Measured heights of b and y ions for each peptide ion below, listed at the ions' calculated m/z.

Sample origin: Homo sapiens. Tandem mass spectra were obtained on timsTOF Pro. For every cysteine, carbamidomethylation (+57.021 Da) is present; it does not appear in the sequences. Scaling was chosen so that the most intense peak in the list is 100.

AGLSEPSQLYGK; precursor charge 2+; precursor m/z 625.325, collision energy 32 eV
* 792.4250 100.0 y7
* 458.2245 91.7 b5
* 921.4677 57.3 y8
* 608.3402 45.2 y5
* 1008.4996 40.1 y9
* 695.3723 38.8 y6
* 367.1976 36.3 y3
* 480.2816 35.7 y4
* 770.3679 33.1 b8
* 883.4520 31.2 b9

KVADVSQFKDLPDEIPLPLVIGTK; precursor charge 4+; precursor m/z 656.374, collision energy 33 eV
* 727.4713 100.0 y7
* 786.8989 71.1 b14++
* 937.6081 51.8 y9
* 305.1819 45.8 y3
* 418.2660 42.6 y4
* 414.2347 41.4 b4
* 664.8641 39.0 b12++
* 364.2393 32.2 y7++
* 600.3351 30.7 b6
* 513.3031 29.8 b5
* 1231.6681 26.5 b11
* 469.3077 26.2 y9++
* 559.7957 25.3 b10++
* 616.3377 25.0 b11++
* 630.4185 24.1 y6
* 722.3776 24.1 b13++
* 843.4409 21.7 b15++
* 728.3937 18.5 b7
* 840.5553 18.2 y8
* 647.8845 16.1 y12++
* 1118.5841 13.7 b10
* 875.4622 13.4 b8
* 1003.5571 12.8 b9
* 517.3344 7.7 y5

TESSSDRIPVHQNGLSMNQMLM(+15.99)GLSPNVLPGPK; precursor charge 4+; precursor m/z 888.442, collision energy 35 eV
* 920.4363 100.0 b17++
* 398.2398 92.7 y4
* 411.2476 92.7 y8++
* 1225.6609 89.6 y12
* 1041.4871 80.2 b19++
* 908.5200 79.2 y9
* 977.4578 67.7 b18++
* 1163.5493 45.8 b21++
* 821.4880 42.7 y8
* 1078.6255 28.1 y11

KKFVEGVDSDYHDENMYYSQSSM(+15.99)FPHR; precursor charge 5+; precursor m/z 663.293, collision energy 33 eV
* 556.2991 100.0 y4
* 1110.9807 90.3 b18++
* 409.2306 82.8 y3
* 632.3766 62.4 b5
* 790.3665 57.0 y6

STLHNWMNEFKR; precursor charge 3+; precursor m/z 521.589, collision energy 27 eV
* 739.3522 100.0 b6
* 553.2729 90.7 b5
* 693.3679 86.0 y5
* 738.3643 73.0 y11++
* 450.2823 64.3 y3
* 370.1797 63.7 b6++
* 870.3927 58.0 b7
* 687.8404 56.5 y10++
* 579.3250 54.4 y4
* 562.7689 53.4 y8++
* 225.6448 52.8 y3++
* 347.1876 52.8 y5++
* 631.2984 52.3 y9++
* 824.4083 48.7 y6
* 439.2299 44.6 b4
* 1124.5305 33.7 y8
* 303.2139 26.4 y2
* 1010.4877 23.3 y7

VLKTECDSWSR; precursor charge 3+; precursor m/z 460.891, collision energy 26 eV
* 810.3199 100.0 y6
* 641.2982 91.1 y10++
* 650.2892 80.7 y5
* 584.7562 75.8 y9++
* 846.4026 62.9 b7
* 467.2209 61.3 b8++
* 262.1510 58.1 y2
* 341.2547 53.2 b3
* 535.2623 53.2 y4
* 1040.4102 52.4 y8
* 933.4346 44.4 b8
* 448.2303 41.9 y3
* 939.3625 27.4 y7
* 571.3450 7.3 b5

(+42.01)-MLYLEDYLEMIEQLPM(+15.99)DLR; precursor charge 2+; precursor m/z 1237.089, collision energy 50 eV
* 563.2898 100.0 b4
* 692.3324 84.6 b5
* 450.2057 78.9 b3
* 647.3181 77.2 y5
* 888.4608 69.9 y7
* 760.4022 58.5 y6
* 1083.5067 54.5 b8
* 970.4227 49.6 b7
* 807.3593 46.3 b6
* 1017.5034 34.2 y8
* 1212.5493 17.1 b9

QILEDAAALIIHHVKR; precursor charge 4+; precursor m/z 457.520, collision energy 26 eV
* 579.3669 100.0 y10++
* 539.3412 73.2 y4
* 338.7037 62.0 y5++
* 451.7878 57.8 y7++
* 543.8484 51.3 y9++
* 599.3035 50.2 b5
* 670.3406 49.2 b6
* 270.1743 41.2 y4++
* 676.4001 40.6 y5
* 395.2458 36.4 y6++
* 402.2823 33.7 y3
* 902.5683 23.5 y7
* 789.4842 21.9 y6

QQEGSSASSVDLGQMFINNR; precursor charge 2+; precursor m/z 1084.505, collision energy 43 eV
* 403.2048 100.0 y3
* 1076.4491 82.7 b11
* 663.3573 65.3 y5
* 386.1670 63.3 b3
* 516.2889 61.2 y4
* 794.3978 59.2 y6
* 1092.5619 57.1 y9
* 922.4564 49.0 y7
* 688.2897 47.9 b7
* 1207.5889 47.9 y10
* 1306.6572 42.8 y11
* 1189.5331 19.4 b12

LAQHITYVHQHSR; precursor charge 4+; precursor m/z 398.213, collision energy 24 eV
* 527.2685 100.0 y4
* 382.2015 88.5 y6++
* 514.2570 69.6 y8++
* 463.7332 64.9 y7++
* 570.7991 63.9 y9++
* 639.3286 40.3 y10++
* 399.2099 39.8 y3
* 926.5095 37.2 b8
* 332.6673 35.1 y5++
* 262.1510 31.9 y2
* 926.4591 31.9 y7
* 1027.5068 30.4 y8
* 763.3958 28.8 y6
* 450.2459 18.8 b4
* 1140.5908 16.7 y9
* 664.3274 5.2 y5

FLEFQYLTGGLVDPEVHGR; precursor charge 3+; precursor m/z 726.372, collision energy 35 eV
* 369.1993 100.0 y3
* 756.8939 77.1 y14++
* 568.2964 74.3 y11++
* 261.1598 73.6 b2
* 468.2677 67.4 y4
* 675.3622 64.6 y13++
* 1021.5425 63.9 y9
* 618.8202 63.2 y12++
* 694.3631 63.2 y6
* 390.2024 59.0 b3
* 908.4584 53.5 y8
* 405.1987 44.4 y7++
* 1042.5244 43.1 b8
* 828.3926 42.4 b6
* 809.3900 41.0 y7
* 1135.5854 33.3 y11
* 597.3104 25.0 y5
* 537.2708 22.2 b4
* 665.3293 22.2 b5